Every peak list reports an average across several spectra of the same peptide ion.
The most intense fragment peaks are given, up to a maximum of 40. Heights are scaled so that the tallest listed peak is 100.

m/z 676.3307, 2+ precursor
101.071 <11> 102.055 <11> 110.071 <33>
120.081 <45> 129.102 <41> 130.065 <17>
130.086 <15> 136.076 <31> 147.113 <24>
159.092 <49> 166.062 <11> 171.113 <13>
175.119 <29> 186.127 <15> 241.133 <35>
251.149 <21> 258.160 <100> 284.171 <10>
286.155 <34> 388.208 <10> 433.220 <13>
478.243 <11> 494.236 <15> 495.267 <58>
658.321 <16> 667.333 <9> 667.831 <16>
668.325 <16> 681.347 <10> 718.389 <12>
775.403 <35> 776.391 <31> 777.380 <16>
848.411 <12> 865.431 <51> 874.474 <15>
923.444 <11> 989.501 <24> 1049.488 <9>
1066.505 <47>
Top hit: WVSNPSWPNHK, secure
Modified residues: none
Elemental formula: C63H86N18O16
Matched intensity: 53%
Protein match: Aspartate aminotransferase (aspC, P00509)
Protein positions: 124-134
Labelled peaks: 110.071 = immonium H | 129.102 = y1-H2O | 130.086 = y1-NH3 | 147.113 = y1 | 159.092 = immonium W | 258.160 = a2 | 284.171 = y2 | 286.155 = b2 | 433.220 = y7^2+ | 478.243 = y4-NH3 | 495.267 = y4 | 681.347 = y5 | 848.411 = y7-NH3 | 865.431 = y7 | 1049.488 = y9-NH3 | 1066.505 = y9

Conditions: Sample source (organism): Escherichia coli. Spectra were acquired by HCD fragmentation.